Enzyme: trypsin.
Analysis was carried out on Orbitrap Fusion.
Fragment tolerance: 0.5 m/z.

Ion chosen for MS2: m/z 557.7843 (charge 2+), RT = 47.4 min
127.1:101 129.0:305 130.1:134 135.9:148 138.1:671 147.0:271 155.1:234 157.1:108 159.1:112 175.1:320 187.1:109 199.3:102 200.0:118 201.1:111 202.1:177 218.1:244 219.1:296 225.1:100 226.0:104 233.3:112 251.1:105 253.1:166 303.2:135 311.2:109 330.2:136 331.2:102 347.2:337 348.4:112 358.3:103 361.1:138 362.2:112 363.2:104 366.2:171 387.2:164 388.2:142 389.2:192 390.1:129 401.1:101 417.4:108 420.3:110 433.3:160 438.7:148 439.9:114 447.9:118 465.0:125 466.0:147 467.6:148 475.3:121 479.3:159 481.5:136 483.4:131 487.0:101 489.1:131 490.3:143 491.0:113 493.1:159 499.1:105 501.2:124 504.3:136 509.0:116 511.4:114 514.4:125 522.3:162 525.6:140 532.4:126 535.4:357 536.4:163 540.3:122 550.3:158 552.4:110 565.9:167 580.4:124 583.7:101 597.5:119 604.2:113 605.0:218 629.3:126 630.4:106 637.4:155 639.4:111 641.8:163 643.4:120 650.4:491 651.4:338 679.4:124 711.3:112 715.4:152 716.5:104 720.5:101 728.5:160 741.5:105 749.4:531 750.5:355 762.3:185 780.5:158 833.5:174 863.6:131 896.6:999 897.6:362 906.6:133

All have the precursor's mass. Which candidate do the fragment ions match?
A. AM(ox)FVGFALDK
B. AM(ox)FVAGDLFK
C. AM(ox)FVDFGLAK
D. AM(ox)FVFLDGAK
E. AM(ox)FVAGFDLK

Best fit: C

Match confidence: 0.99
Annotated peaks:
m/z 147.0: y1
m/z 218.1: y2
m/z 535.4: y5
m/z 650.4: y6
m/z 749.4: y7
m/z 896.6: y8
m/z 219.1: b2
m/z 366.2: b3
m/z 129.0: y1-H2O
m/z 536.4: y5 13C
m/z 897.6: y8 13C